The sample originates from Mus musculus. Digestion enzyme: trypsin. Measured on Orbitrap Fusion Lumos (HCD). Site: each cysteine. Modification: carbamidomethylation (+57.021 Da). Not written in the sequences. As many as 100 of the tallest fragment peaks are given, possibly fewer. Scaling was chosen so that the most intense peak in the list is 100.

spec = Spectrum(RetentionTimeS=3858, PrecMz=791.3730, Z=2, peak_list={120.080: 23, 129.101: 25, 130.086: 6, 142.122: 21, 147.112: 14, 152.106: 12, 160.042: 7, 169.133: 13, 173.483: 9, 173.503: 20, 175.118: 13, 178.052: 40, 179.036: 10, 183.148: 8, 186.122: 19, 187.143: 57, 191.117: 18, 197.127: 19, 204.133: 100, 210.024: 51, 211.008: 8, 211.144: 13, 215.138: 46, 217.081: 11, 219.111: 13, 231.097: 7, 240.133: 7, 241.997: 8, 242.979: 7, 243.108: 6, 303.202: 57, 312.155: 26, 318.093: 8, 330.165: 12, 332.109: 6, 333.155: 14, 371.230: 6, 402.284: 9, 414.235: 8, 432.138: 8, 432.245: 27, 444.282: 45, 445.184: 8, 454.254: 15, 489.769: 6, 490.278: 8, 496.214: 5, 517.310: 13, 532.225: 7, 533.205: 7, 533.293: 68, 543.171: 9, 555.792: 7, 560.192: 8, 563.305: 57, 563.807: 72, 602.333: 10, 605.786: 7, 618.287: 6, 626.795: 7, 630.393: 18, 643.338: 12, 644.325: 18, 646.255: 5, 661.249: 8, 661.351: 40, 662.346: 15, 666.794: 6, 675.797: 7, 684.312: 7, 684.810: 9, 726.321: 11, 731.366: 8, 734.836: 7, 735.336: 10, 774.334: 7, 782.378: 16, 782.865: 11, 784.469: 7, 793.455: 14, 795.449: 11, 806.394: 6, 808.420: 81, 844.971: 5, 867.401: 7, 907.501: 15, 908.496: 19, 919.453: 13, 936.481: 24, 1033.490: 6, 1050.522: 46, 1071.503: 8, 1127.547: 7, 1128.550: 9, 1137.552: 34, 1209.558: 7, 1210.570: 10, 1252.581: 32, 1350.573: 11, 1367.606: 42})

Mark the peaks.
y1 147.112, y2 204.133, y3 303.202, y4 432.245, y5 533.293, y6 661.351, y7 808.420, y8 936.481, y9 1050.522, y10 1137.552, y11 1252.581, y11^2 626.795, y12 1367.606, y12^2 684.312, y13^2 734.836, b2 215.138, b3 330.165, b5 532.225, b7 774.334, y1-18 129.101, y1-17 130.086, y2-18 186.122, y4-18 414.235, y6-18 643.338, y6-17 644.325, y8-17 919.453, y9-17 1033.490, y11-17^2 618.287, y12-17 1350.573, y12-17^2 675.797, y13-17^2 726.321, b2-18 197.127, b3-18 312.155, a2 187.143, precursor-18^2 782.378, precursor-17^2 782.865, internal TD 217.081, internal TE 231.097, internal NQ 243.108, internal DN(+0.98)S 318.093, internal TDN(+0.98) 332.109, internal DN(+0.98)SN 432.138, imm F 120.080, y12^2 M+1 684.810, y13^2 M+1 735.336

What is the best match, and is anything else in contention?
LTDN(+0.98)SNQFQTEVGK
Confidence: secure, 99%

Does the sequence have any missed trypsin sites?
There are none.

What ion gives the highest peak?
That peak, m/z 204.133, is y2: the last 2 residues (GK), charge 1+.